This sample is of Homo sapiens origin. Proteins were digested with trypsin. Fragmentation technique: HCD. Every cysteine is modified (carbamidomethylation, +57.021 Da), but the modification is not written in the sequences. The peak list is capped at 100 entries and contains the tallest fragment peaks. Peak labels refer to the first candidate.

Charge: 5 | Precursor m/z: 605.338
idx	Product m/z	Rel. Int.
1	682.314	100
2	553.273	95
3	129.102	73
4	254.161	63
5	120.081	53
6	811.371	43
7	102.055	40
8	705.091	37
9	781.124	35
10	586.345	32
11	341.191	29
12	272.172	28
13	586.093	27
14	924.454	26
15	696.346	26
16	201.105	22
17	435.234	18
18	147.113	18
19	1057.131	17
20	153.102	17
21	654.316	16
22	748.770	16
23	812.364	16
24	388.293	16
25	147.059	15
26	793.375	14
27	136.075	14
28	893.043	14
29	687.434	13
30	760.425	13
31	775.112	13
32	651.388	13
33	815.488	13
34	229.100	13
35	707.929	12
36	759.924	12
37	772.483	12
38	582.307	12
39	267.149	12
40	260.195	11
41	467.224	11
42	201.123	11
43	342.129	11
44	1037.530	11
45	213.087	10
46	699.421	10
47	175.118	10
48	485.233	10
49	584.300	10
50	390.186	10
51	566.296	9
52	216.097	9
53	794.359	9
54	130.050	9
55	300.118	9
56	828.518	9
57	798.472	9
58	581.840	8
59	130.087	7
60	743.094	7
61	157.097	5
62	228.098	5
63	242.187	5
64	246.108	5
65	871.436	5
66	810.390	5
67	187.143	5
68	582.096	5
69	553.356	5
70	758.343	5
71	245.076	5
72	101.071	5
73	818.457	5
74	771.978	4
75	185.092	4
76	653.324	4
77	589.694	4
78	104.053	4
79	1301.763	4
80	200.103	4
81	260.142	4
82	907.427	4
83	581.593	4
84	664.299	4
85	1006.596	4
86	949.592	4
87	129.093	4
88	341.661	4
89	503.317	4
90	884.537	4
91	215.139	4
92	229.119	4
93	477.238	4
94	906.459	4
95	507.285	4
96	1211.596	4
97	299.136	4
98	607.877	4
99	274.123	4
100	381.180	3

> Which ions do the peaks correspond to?
101.071 is imm. Q; 102.055 is imm. E; 104.053 is imm. M; 129.102 is y(1)-H2O; 130.087 is y(1)-NH3; 147.113 is y(1); 157.097 is int. PS-CO; 185.092 is int. PS; 200.103 is int. QA; 201.105 is int. PM-CO; 201.123 is int. IS; 213.087 is int. PD; 216.097 is int. TN; 228.098 is int. SAS-H2O; 229.100 is int. PM; 229.119 is int. LD; 242.187 is y(2)-H2O; 245.076 is int. DE; 246.108 is int. SAS; 254.161 is b(2); 260.195 is y(2); 300.118 is int. SPD; 341.191 is b(3); 341.661 is b(6)++; 342.129 is int. PDE; 381.180 is b(7)-H2O++; 388.293 is y(3); 390.186 is b(7)++; 503.317 is y(4); 553.273 is b(5); 607.877 is y(11)++; 651.388 is y(12)++; 654.316 is a(6); 664.299 is b(6)-H2O; 682.314 is b(6); 687.434 is y(6); 699.421 is y(13)-NH3++; 705.091 is y(19)+++; 707.929 is y(13)++; 748.770 is y(20)+++; 771.978 is y(14)++; 781.124 is y(21)+++; 798.472 is y(7)-NH3; 815.488 is y(7); 828.518 is y(15)++; 884.537 is y(16)-NH3++; 893.043 is y(16)++; 949.592 is y(17)++; 1006.596 is y(18)++; 1057.131 is y(19)++; 1301.763 is y(12)

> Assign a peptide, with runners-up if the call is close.
RPSPDEPMTNLELKISASLKQALDKLK, very high, 99%

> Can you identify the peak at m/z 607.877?
The ion y(11)++ gives the peak at m/z 607.877; it corresponds to the last 11 residues (ASLKQALDKLK), charge 2+.

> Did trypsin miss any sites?
3 left uncut: after K14, K20 and K25.

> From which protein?
Cysteine and histidine-rich domain-containing protein 1 (CHORDC1, Q9UHD1), residues 108 to 134.

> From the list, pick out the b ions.
b2, b3, b5, b6 and b7.